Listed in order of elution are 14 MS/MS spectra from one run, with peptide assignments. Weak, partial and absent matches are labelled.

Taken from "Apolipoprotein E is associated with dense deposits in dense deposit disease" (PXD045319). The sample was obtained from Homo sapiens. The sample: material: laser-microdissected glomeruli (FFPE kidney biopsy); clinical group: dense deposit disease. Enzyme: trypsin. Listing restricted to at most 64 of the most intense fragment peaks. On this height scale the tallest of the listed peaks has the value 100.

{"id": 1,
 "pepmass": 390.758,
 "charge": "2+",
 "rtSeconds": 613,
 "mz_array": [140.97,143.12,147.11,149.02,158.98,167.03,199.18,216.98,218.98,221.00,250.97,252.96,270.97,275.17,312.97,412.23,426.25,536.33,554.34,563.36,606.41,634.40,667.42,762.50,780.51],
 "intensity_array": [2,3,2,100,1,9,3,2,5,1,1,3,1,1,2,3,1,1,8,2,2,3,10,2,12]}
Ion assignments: 147.11 y1 +K | 275.17 y3 +GA | 412.23 y4 +H | 554.34 y5 +K[+14.0157] | 667.42 y6 +L | 563.36 b5 | 634.40 b6 +A | 199.18 a2 | 606.41 a6 | 780.51 prec
Suggested sequence: ILK[+14.0157]HGAK
Chance of being right: 90%
Not ruled out: n/a
Theoretical neutral mass: 779.5018 Da
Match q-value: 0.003
Measured neutral mass: 779.501 Da

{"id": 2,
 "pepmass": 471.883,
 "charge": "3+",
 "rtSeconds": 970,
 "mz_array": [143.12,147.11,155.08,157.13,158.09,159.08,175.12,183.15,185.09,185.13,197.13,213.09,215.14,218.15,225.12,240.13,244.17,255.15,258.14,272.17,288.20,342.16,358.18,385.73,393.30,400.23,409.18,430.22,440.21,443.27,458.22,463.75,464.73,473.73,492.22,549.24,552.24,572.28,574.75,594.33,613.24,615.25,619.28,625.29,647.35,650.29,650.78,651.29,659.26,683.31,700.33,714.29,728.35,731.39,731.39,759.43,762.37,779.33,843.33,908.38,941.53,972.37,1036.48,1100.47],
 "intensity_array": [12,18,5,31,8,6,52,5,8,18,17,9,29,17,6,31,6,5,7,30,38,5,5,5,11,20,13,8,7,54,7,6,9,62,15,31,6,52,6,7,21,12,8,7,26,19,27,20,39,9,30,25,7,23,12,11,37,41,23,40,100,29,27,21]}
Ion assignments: 175.12 y1 +R | 409.18 y3 +AM[+31.9898] | 613.24 y5 +GM[+15.9949] | 714.29 y6 +T | 843.33 y7 +E | 972.37 y8 +E | 1100.47 y9 +K | 650.78 y11^2 +AE | 185.13 b2 +LA | 158.09 y1-NH3 | 492.22 y4-CH4SO | 549.24 y5-CH4SO | 650.29 y6-CH4SO | 779.33 y7-CH4SO | 908.38 y8-CH4SO | 1036.48 y9-CH4SO | 342.16 b6-NH3^2 | 157.13 a2 | 458.22 AEKE internal
Suggested sequence: LAEKEETGM[+15.9949]AM[+31.9898]R
Chance of being right: 85%
Not ruled out: n/a
Theoretical neutral mass: 1412.6276 Da
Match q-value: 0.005
Organism: Homo sapiens
Measured neutral mass: 1412.627 Da

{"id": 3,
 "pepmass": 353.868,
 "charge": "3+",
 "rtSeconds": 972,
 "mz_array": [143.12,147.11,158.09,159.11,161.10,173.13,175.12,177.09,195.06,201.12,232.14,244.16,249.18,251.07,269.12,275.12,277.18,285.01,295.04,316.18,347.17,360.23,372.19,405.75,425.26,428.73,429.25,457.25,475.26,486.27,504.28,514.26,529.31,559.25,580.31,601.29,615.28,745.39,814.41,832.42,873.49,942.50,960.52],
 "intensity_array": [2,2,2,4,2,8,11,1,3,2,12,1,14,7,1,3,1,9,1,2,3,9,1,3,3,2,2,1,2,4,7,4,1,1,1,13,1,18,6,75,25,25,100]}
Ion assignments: 147.11 y1 +K | 360.23 y3 +GR | 475.26 y4 +N[+0.9840] | 316.18 y5^2 +R | 873.49 y7 +LE | 960.52 y8 +S | 457.25 b8^2 | 372.19 y6-NH3^2 | 428.73 y7-NH3^2 | 942.50 y8-H2O | 159.11 a2 | 173.13 SL-CO internal | 201.12 SL internal | 486.27 SLER internal | 514.26 LERN[+0.9840] internal
Suggested sequence: VSLERN[+0.9840]GRK
Chance of being right: 99%
Not ruled out: n/a
Theoretical neutral mass: 1058.5833 Da
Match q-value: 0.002
Organism: Homo sapiens
Measured neutral mass: 1058.582 Da

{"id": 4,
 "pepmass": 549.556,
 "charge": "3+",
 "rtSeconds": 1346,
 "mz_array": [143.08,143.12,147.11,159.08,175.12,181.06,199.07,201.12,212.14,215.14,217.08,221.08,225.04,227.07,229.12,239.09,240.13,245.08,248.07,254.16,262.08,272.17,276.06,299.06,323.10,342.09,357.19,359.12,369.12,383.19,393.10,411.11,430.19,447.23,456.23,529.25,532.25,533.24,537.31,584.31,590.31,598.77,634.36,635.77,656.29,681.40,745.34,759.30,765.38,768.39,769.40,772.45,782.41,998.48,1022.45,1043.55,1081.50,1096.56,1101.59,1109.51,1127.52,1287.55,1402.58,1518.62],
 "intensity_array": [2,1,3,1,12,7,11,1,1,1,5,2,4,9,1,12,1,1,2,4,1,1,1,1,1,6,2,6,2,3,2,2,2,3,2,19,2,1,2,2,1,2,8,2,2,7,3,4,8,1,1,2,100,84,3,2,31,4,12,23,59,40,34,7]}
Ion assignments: 175.12 y1 +R | 529.25 y4 +PPC[+57.0215] | 782.41 y6 +PR | 456.23 y7^2 +E | 998.48 y8 +S | 1127.52 y9 +E | 1287.55 y10 +C[+57.0215] | 1402.58 y11 +D | 759.30 y12^2 +D | 245.08 b2 +ED | 765.38 y6-NH3 | 383.19 y6-NH3^2 | 447.23 y7-H2O^2 | 1109.51 y9-H2O | 635.77 y10-NH3^2 | 227.07 b2-H2O | 342.09 b3-H2O | 217.08 a2 | 248.07 DC[+57.0215]-CO internal | 254.16 PR internal | 276.06 DC[+57.0215] internal
Suggested sequence: EDDC[+57.0215]ESEPRPPC[+57.0215]R
Chance of being right: 99%
Not ruled out: n/a
Theoretical neutral mass: 1645.6461 Da
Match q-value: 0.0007
Organism: Homo sapiens
Measured neutral mass: 1645.646 Da
Termini: one end was not made by the enzyme

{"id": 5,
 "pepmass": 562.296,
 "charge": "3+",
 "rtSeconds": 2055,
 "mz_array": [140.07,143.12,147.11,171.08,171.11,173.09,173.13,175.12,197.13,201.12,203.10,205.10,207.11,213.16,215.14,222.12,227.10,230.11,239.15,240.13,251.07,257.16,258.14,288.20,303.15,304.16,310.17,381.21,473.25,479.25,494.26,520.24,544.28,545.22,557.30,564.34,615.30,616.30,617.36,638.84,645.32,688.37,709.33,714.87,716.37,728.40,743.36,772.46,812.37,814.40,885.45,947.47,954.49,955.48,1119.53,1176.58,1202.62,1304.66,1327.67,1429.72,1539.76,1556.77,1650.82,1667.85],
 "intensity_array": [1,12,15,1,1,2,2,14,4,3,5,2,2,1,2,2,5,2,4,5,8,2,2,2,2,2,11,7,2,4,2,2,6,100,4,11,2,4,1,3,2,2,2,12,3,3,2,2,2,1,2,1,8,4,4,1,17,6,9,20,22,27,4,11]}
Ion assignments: 147.11 y1 +K | 310.17 y2 +Y | 381.21 y3 +A | 544.28 y4 +Y | 615.30 y5 +A | 728.40 y6 +I | 954.49 y8 +PE | 1327.67 y11 +AC[+57.0215]K[+14.0157] | 714.87 y12^2 +T | 1556.77 y13 +Q | 257.16 b2 +KQ | 479.25 b8^2 | 1304.66 b11 +IAY | 1539.76 y13-NH3 | 239.15 b2-H2O | 240.13 b2-NH3 | 645.32 PEIAYA internal
Suggested sequence: KQTAC[+57.0215]K[+14.0157]PEIAYAYK
Chance of being right: 85%
Not ruled out: n/a
Theoretical neutral mass: 1683.8654 Da
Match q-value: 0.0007
Organism: Homo sapiens
Measured neutral mass: 1683.866 Da

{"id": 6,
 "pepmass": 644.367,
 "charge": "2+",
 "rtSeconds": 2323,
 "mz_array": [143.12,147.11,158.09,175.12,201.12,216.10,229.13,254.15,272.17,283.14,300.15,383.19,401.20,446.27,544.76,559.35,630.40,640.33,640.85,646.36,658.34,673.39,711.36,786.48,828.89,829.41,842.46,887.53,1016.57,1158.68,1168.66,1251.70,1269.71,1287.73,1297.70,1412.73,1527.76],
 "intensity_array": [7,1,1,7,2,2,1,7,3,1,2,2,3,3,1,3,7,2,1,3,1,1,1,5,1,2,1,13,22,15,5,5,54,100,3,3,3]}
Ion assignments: 175.12 y1 +R | 446.27 y4 +SLA | 559.35 y5 +L | 630.40 y6 +A | 887.53 y8 +EK | 1158.68 y10 +K[+42.0106]T | 300.15 b2 +EK[+42.0106] | 401.20 b3 +T | 658.34 b5 +EK | 842.46 b7 +AL | 158.09 y1-NH3 | 229.13 y2-NH3 | 383.19 b3-H2O | 640.33 b5-H2O | 711.36 b6-H2O | 1287.73 prec | 143.12 K(ac) immonium
Suggested sequence: EK[+42.0106]TEKALSLAR
Chance of being right: 70%
Not ruled out: n/a
Measured neutral mass: 1286.719 Da

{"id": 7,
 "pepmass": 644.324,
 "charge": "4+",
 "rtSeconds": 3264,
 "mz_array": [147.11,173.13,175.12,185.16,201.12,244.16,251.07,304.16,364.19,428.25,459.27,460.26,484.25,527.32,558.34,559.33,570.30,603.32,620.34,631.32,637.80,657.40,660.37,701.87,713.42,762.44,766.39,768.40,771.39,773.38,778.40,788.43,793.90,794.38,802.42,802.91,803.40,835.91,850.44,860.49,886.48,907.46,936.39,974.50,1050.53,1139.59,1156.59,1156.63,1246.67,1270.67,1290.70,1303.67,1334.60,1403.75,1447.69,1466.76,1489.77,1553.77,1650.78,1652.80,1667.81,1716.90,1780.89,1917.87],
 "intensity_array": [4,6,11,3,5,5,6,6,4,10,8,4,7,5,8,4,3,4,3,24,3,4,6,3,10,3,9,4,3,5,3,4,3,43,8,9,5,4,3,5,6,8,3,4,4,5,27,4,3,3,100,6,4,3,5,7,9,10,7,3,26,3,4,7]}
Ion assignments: 175.12 y1 +R | 459.27 y4 +NAV | 558.34 y5 +V | 657.40 y6 +V | 1156.63 y10 | 1303.67 y11 +M[+15.9949] | 1466.76 y12 +Y | 1553.77 y13 +S | 1667.81 y14 +N | 1780.89 y15 +L | 484.25 b4 | 631.32 b5 +F | 794.38 b6 +Y | 907.46 b7 +L | 1917.87 b15 | 1489.77 y13-CH4SO | 1650.78 y14-NH3 | 1716.90 y15-CH4SO | 603.32 a5 | 766.39 a6
Suggested sequence: TRPEFYLNSYM[+15.9949]NK[+14.0157]QDVVNAVR
Chance of being right: 75%
Not ruled out: TRPEFYLNSYM[+15.9949]NKQD[+14.0157]VVNAVR (10%)
Organism: Homo sapiens
Measured neutral mass: 2573.267 Da

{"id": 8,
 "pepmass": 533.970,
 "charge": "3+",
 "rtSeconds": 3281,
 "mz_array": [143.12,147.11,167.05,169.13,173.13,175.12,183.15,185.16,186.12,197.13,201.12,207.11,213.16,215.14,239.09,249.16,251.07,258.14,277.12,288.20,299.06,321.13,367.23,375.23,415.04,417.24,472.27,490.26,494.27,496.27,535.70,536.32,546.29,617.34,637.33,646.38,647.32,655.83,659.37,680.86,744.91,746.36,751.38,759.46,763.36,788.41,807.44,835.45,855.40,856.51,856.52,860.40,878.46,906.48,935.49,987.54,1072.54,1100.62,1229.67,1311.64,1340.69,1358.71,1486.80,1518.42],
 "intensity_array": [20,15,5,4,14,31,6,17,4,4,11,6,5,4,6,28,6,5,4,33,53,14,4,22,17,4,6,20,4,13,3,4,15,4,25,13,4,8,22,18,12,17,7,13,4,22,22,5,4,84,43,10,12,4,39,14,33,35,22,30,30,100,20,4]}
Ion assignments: 175.12 y1 +R | 288.20 y2 +L | 417.24 y3 +E | 546.29 y4 +E | 659.37 y5 +L | 788.41 y6 +E | 987.54 y8 +GK[+14.0157] | 494.27 y8^2 | 1100.62 y9 +I | 1229.67 y10 +E | 1358.71 y11 +E | 1486.80 y12 +K | 496.27 y12^3 | 1340.69 y11-H2O
Suggested sequence: LKEEIGK[+14.0157]ELEELR
Chance of being right: 90%
Not ruled out: n/a
Theoretical neutral mass: 1598.8879 Da
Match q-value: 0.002
Organism: Homo sapiens
Measured neutral mass: 1598.888 Da

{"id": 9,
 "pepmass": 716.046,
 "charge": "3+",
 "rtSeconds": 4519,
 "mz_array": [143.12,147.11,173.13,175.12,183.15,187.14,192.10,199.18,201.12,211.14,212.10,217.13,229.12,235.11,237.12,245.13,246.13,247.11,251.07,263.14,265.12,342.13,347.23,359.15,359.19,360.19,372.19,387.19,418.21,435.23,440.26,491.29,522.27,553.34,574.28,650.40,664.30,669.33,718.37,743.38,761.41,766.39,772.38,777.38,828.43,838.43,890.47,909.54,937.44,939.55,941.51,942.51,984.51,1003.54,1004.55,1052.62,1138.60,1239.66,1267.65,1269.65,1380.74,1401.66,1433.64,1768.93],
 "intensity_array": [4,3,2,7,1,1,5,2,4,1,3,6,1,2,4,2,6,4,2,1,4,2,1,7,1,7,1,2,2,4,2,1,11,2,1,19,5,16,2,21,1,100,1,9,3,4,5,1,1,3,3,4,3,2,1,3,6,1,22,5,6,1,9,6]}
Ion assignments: 175.12 y1 +R | 435.23 y3 +PY | 522.27 y4 +S | 669.33 y5 +F | 766.39 y6 +P | 828.43 y14^2 | 1768.93 y15 +L | 941.51 y16^2 +I | 265.12 b2 +YT | 491.29 b4 +IL | 909.54 b7 +IK[+14.0157]Y | 1138.60 b10 +GGD | 1267.65 b11 +E | 1380.74 b12 +I | 418.21 y3-NH3 | 247.11 b2-H2O | 360.19 b3-H2O | 237.12 a2 | 1239.66 a11 | 183.15 IP-CO internal | 211.14 IP internal | 217.13 PF-CO internal | 235.11 FS internal | 245.13 PF internal
Suggested sequence: YTILIK[+14.0157]YGGDEIPFSPYR
Chance of being right: 85%
Not ruled out: n/a
Theoretical neutral mass: 2145.1146 Da
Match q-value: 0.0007
Organism: Homo sapiens
Measured neutral mass: 2145.116 Da

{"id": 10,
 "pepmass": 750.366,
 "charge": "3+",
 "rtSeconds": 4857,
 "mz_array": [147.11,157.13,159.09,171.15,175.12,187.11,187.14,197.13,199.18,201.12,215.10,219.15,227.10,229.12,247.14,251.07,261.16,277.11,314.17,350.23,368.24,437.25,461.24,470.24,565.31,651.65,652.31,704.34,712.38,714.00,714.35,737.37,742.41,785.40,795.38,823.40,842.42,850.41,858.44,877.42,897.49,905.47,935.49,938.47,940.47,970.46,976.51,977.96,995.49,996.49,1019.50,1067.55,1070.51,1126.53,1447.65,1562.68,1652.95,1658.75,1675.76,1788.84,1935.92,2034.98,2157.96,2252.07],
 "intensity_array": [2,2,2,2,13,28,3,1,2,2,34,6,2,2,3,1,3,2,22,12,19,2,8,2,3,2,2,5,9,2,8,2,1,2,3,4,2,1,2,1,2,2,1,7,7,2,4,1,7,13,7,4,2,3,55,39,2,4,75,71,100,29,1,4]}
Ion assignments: none
Suggested sequence: unassigned
Measured neutral mass: 2248.076 Da

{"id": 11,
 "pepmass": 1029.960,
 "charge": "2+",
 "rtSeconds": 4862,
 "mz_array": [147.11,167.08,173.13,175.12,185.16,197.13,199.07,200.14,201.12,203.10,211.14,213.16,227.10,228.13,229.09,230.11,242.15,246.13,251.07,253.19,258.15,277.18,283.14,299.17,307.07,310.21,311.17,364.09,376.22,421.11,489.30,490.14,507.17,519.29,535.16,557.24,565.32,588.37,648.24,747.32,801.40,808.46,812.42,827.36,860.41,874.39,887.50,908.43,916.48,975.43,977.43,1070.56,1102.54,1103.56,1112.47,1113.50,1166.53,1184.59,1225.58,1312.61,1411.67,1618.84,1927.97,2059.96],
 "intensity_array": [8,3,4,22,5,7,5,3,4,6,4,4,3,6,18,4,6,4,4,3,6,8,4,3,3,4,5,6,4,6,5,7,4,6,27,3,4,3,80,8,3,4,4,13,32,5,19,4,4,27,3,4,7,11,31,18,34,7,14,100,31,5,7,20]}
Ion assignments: 175.12 y1 +R | 860.41 y6 | 975.43 y7 +D | 1225.58 y9 +IH | 1312.61 y10 +S | 1411.67 y11 +V | 307.07 b2 +C[+39.9949]Y | 364.09 b3 +G | 421.11 b4 +G | 535.16 b5 +N | 648.24 b6 +L | 747.32 b7 +V | 173.13 SI-CO internal | 185.16 LV-CO internal | 200.14 NL-CO internal | 201.12 SI internal | 213.16 LV internal | 228.13 NL internal | 229.09 GGN internal
Suggested sequence: C[+39.9949]YGGNLVSIHDFNFNYR
Chance of being right: 75%
Not ruled out: n/a
Measured neutral mass: 2057.905 Da

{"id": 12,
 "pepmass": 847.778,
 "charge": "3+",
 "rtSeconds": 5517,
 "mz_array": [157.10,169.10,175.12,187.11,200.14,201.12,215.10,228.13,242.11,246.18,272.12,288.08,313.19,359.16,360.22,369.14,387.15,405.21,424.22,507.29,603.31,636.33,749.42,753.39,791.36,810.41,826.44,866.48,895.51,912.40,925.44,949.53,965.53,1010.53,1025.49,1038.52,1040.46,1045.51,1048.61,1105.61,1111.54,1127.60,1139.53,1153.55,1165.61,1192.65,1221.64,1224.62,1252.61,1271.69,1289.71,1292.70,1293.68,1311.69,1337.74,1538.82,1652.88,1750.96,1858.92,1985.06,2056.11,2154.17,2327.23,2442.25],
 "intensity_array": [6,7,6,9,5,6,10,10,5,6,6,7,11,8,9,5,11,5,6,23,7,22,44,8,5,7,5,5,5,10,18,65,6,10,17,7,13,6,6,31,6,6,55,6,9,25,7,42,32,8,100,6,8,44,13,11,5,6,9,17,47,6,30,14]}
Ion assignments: none
Suggested sequence: unidentified
Measured neutral mass: 2540.312 Da

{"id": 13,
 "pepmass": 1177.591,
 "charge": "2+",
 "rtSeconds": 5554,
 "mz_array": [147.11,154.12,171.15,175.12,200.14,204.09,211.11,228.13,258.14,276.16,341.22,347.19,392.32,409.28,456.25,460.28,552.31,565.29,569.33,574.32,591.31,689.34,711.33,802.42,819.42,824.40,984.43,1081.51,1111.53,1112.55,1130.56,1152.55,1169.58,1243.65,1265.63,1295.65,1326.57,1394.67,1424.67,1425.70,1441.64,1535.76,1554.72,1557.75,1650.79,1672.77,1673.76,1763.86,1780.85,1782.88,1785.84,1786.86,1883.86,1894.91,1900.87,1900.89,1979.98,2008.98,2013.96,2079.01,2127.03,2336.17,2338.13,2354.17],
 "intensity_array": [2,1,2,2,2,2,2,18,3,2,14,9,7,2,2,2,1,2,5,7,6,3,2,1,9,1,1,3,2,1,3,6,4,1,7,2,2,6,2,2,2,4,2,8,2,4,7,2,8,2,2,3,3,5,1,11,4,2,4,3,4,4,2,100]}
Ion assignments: 147.11 y1 +K | 276.16 y2 +E | 347.19 y3 +A | 460.28 y4 +I | 574.32 y5 +N | 689.34 y6 +D | 802.42 y7 +L | 1130.56 y10 +AEQ | 1243.65 y11 +L | 1394.67 y12 +E[+21.9819] | 1557.75 y13 +Y | 1672.77 y14 +D | 1785.84 y15 +L | 1900.87 y16 +D | 2013.96 y17 +L | 2127.03 y18 +L | 228.13 b2 +LN | 341.22 b3 +L | 569.33 b5 +LD | 1111.53 b9 | 1295.65 b11 +LA | 1424.67 b12 +E | 1780.85 b15 +QLD | 1894.91 b16 +N | 2079.01 b18 +IA | 258.14 y2-H2O | 1112.55 y10-H2O | 1883.86 y16-NH3 | 211.11 b2-NH3 | 552.31 b5-NH3 | 200.14 a2 | 2354.17 prec | 456.25 NLLD internal | 1786.86 y15 iso1
Suggested sequence: LNLLDLDYELAEQLDNIAEK with a sodium ion in place of a proton (+21.982 Da); the site is not settled
Chance of being right: 90%
Not ruled out: n/a
Organism: Homo sapiens
Measured neutral mass: 2353.167 Da

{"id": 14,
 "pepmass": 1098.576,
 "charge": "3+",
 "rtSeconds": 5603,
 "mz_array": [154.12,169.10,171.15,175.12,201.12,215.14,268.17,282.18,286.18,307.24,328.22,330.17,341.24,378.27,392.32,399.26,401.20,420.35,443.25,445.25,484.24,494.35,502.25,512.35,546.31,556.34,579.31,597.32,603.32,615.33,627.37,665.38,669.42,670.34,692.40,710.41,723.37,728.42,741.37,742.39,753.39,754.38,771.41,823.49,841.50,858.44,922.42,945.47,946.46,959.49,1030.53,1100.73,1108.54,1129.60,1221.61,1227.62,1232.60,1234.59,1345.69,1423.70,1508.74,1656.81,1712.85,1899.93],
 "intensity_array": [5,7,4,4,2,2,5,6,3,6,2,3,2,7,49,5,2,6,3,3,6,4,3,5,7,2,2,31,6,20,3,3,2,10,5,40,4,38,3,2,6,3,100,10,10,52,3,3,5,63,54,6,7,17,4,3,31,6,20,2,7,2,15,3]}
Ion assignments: 175.12 y1 +R | 445.25 y4 +AQA | 603.32 y6 +GT | 771.41 y8 +PA | 858.44 y9 +S | 959.49 y10 +T | 1030.53 y11 +A | 1129.60 y12 +V | 1232.60 y13 +C | 1345.69 y14 +L | 1508.74 y15 +Y | 1712.85 y17 +GF | 330.17 b3 +TDI | 401.20 b4 +A | 502.25 b5 +T | 615.33 b6 +L | 728.42 b7 +L | 841.50 b8 +I | 753.39 y8-H2O | 754.38 y8-NH3 | 484.24 b5-H2O | 597.32 b6-H2O | 710.41 b7-H2O | 823.49 b8-H2O | 169.10 PA internal | 215.14 TL internal | 268.17 IAT-H2O internal | 282.18 IPA internal | 286.18 IAT internal | 328.22 TLL internal | 399.26 IATL internal
Suggested sequence: TDIATLLIPAITTADAGFYLCVATSPAGTAQAR
Chance of being right: 99%
Not ruled out: n/a
Theoretical neutral mass: 3292.7013 Da
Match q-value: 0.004
Organism: Homo sapiens
Measured neutral mass: 3292.706 Da